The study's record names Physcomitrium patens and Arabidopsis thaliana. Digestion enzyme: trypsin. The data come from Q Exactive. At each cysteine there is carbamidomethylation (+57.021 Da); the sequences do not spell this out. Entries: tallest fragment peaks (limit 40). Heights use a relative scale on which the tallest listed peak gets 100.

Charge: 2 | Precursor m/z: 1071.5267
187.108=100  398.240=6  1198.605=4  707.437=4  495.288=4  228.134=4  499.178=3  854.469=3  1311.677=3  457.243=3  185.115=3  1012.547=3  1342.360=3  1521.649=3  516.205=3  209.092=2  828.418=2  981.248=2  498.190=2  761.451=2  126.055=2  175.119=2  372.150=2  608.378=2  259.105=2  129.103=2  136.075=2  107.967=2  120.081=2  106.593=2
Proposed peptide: LGINPIVM(+15.99)SAGELESGNAGEPA
Posterior probability: 90%
Chemical formula: C90H148N24O34S | Share of listed intensity explained: 76% | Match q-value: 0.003 | Measured neutral mass: 2141.039 Da | Peptide ends: one end was not made by the enzyme | Residues the ladder does not order: L1-N4, S9-A10, G11-E12, E14-E20, P21-A22
Matched peaks: y2 = 187.108 | b4 = 398.240 | b5 = 495.288 | b6 = 608.378 | b7 = 707.437 | b8 = 854.469 | b10 = 1012.547 | b12 = 1198.605 | b13 = 1311.677 | int IN = 228.134 | int NAGE = 372.150 | int PIVM(+15.99) = 457.243